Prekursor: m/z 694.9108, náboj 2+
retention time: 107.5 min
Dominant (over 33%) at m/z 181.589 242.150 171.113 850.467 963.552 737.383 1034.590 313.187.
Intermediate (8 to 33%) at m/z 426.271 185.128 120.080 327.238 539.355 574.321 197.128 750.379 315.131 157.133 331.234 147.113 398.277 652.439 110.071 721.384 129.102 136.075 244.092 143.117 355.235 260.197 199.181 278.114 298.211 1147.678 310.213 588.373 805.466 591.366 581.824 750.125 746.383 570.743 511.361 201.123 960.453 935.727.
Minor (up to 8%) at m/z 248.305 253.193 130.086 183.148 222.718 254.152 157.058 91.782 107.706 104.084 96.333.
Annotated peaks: 147.113 [y1 +K], 260.197 [y2 +L], 331.234 [y3 +A], 574.321 [y5 +NE], 737.383 [y6 +Y], 850.467 [y7 +I], 963.552 [y8 +L], 1034.590 [y9 +A], 1147.678 [y10 +L], 171.113 [b2 +LG], 242.150 [b3 +A], 355.235 [b4 +L], 426.271 [b5 +A], 539.355 [b6 +L], 652.439 [b7 +I], 129.102 [y1-H2O], 130.086 [y1-NH3], 143.117 [a2], 327.238 [a4], 398.277 [a5], 511.361 [a6], 157.133 [int. AL-CO], 185.128 [int. AL], 244.092 [int. NE], 278.114 [int. YN], 298.211 [int. LAL], 313.187 [int. GALA], 315.131 [int. NEA], 136.075 [imm. Y]
Leading candidate: LGALALIYNEALK (99%)
Formula: C65H109N15O18
Error: -0.3 ppm
Bond coverage: 10 of 12
Organism: Homo sapiens
Observed mass: 1387.807 Da
Cleavage: one end was not made by the enzyme
Residues the ladder does not order: L1-G2, N9-E10

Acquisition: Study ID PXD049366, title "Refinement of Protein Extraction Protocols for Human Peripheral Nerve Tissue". Origin (species): Homo sapiens. Recorded for this sample: material: sural nerve tissue, fresh frozen; extract: RIPA buffer, Bullet Blender. Protein cleavage by trypsin. MS/MS on Orbitrap Eclipse, fragmentation by HCD.